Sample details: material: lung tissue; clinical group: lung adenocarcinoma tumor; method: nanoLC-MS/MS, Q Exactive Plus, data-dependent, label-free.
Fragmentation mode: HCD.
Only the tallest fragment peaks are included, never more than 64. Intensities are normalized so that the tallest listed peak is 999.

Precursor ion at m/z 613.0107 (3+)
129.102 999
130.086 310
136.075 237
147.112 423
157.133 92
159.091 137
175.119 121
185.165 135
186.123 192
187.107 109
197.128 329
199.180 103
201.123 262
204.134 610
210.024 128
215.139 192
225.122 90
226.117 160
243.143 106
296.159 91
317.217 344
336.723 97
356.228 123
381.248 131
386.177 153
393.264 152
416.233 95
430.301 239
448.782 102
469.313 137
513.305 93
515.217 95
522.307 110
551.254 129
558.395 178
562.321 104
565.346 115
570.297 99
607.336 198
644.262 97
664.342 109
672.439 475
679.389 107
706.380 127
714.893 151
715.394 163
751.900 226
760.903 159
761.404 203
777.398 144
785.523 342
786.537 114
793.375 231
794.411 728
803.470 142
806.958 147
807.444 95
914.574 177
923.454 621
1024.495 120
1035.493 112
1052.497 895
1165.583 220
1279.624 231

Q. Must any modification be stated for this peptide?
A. Reportable modification: yes; cyclisation to pyroglutamate on the N-terminus.

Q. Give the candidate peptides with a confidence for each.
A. [-17.0265]-QLAIRNDEELNKLLGK 99%

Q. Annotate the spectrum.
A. 129.10: y1-H2O, 130.09: y1-NH3, 147.11: y1, 186.12: y2-H2O, 187.11: y2-NH3, 197.13: a2, 204.13: y2, 225.12: b2, 243.14: int. NK, 296.16: b3, 317.22: y3, 336.72: y6(2+), 356.23: int. LNK, 386.18: int. RND, 393.26: y7(2+), 430.30: y4, 448.78: y8-H2O(2+), 469.31: int. LNKL, 513.31: y9-H2O(2+), 515.22: int. RNDE, 522.31: y9(2+), 558.40: y5, 565.35: b5, 607.34: parent-NH3(3+), 672.44: y6, 679.39: b6, 706.38: y12-NH3(2+), 714.89: y12(2+), 715.39: y12(2+) isotope, 751.90: b13-H2O(2+), 760.90: b13(2+), 761.40: b13(2+) isotope, 785.52: y7, 794.41: b7, 806.96: y14(2+), 923.45: b8, 1052.50: b9, 1165.58: b10, 1279.62: b11